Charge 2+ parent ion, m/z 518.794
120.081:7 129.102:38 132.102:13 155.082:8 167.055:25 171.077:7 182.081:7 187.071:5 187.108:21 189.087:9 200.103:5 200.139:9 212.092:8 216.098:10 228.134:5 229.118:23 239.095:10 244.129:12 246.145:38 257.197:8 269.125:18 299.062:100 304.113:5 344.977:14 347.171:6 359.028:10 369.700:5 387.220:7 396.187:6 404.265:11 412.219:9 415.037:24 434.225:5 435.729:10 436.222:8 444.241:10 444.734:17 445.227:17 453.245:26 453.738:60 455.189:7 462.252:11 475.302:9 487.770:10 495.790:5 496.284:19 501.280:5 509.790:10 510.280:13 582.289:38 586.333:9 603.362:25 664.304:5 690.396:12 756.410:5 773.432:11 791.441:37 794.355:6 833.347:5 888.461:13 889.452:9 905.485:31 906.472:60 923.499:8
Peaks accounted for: 132.102 = y_1 +L; 246.145 = y_2 +N; 434.225 = y_4 +ST; 257.197 = b_2 +KK; 404.265 = b_3 +F; 475.302 = b_4 +A; 603.362 = b_5 +Q; 690.396 = b_6 +S; 791.441 = b_7 +T; 905.485 = b_8 +N; 453.245 = b_8(2+); 228.134 = y_2-H2O; 229.118 = y_2-NH3; 586.333 = b_5-NH3; 773.432 = b_7-H2O; 387.220 = b_7-H2O(2+); 888.461 = b_8-NH3; 444.241 = b_8-H2O(2+); 444.734 = b_8-NH3(2+); 509.790 = parent-H2O(2+); 510.280 = parent-NH3(2+); 347.171 = internal-FAQ; 120.081 = imm F
Putative peptide: KKFAQSTNL
Confidence: 0.99
Alternatives: none close
Mods: none
Molecular formula: C46H77N13O14
Monoisotopic mass: 1035.5713 Da
Matched intensity: 35%
From protein: Transcriptional repressor protein YY1 (YY1, P25490)
Residues: 392-400
Taxon: Homo sapiens

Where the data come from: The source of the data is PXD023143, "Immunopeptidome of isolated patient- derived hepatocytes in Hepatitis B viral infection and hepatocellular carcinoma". The specimen is from Homo sapiens. Conditions of this sample: extract: HLA-I bound peptides (immunoprecipitation). Peptides analyzed as is, no protease digest. Instrument: Orbitrap Fusion Lumos, HCD.